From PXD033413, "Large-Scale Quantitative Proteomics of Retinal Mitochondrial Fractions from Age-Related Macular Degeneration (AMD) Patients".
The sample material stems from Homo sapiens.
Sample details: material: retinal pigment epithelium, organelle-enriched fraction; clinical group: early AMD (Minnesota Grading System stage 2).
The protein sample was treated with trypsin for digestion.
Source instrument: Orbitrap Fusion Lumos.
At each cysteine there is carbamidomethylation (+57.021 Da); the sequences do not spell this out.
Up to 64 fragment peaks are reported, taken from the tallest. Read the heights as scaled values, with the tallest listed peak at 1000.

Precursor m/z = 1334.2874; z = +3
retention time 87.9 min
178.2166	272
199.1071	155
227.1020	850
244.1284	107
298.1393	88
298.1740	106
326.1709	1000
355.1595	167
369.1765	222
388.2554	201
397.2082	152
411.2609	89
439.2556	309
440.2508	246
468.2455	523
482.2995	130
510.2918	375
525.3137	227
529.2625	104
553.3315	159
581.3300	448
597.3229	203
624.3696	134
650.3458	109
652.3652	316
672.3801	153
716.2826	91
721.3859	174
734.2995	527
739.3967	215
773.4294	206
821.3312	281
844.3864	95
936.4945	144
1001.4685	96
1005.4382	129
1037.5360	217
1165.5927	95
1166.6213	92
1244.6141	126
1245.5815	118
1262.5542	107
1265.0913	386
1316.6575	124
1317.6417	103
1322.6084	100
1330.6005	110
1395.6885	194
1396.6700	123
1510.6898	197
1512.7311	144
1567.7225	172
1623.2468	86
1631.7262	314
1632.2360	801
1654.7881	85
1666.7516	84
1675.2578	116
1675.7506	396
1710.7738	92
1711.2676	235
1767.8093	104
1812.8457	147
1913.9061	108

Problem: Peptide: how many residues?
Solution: Length: 39 residues.

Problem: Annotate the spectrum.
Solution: 388.26 (y4) | 525.31 (y5) | 672.38 (y6) | 773.43 (y7) | 936.49 (y8) | 1037.54 (y9) | 1165.59 (y10) | 1395.69 (y12) | 1567.72 (y14) | 1654.79 (y15) | 1812.85 (y17) | 1913.91 (y18) | 1265.09 (y25^2) | 1322.61 (y26^2) | 1631.73 (y31^2) | 1675.26 (y32^2) | 1710.77 (y33^2) | 369.18 (b4) | 468.25 (b5) | 581.33 (b6) | 652.37 (b7) | 739.40 (b8) | 1623.25 (y31-NH3^2) | 1666.75 (y32-NH3^2) | 721.39 (b8-H2O) | 440.25 (a5) | 553.33 (a6) | 624.37 (a7) | 298.14 (internal APE) | 326.17 (internal PEV) | 355.16 (internal PEQ) | 397.21 (internal APEV) | 439.26 (internal PEVL) | 510.29 (internal PEVLA) | 529.26 (internal PSSSAV) | 597.32 (internal PEVLAS) | 734.30 (internal PEQYTD) | 1632.24 (y31^2+i) | 1675.75 (y32^2+i) | 1711.27 (y33^2+i)

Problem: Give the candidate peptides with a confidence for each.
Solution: AAPEVLASPEQYTDPSSSAVSTTGSGDTEQTYTFHGALK (0.99)